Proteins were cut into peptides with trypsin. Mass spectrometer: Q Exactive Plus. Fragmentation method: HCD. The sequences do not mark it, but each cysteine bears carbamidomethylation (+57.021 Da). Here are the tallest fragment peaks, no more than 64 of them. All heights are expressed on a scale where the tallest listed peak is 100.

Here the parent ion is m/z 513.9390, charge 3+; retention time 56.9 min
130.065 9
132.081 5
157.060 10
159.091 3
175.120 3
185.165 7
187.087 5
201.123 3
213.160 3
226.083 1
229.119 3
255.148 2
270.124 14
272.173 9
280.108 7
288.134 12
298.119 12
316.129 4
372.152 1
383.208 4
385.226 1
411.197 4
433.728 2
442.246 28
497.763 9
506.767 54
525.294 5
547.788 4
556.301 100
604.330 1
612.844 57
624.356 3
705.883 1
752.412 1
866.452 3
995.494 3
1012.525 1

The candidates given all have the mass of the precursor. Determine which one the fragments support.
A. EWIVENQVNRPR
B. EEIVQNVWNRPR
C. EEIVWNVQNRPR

Best fit: A
Matched b and y ions by option: 10 for A, 3 for B and 5 for C.

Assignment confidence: 99%
Peak labels:
m/z 159.091: imm W
m/z 175.120: y1
m/z 185.165: internal IV-CO
m/z 201.123: internal VE-CO
m/z 213.160: internal IV
m/z 229.119: internal VE
m/z 255.148: y2-NH3
m/z 272.173: y2
m/z 288.134: a2
m/z 298.119: b2-H2O
m/z 316.129: b2
m/z 372.152: internal ENQ
m/z 385.226: y6²⁺
m/z 433.728: y7-NH3²⁺
m/z 442.246: y7²⁺
m/z 497.763: y8-H2O²⁺
m/z 506.767: y8²⁺
m/z 525.294: y4-NH3
m/z 547.788: y9-NH3²⁺
m/z 556.301: y9²⁺
m/z 604.330: y10-NH3²⁺
m/z 612.844: y10²⁺
m/z 624.356: y5-NH3
m/z 705.883: y11²⁺
m/z 752.412: y6-NH3
m/z 866.452: y7-NH3
m/z 995.494: y8-NH3
m/z 1012.525: y8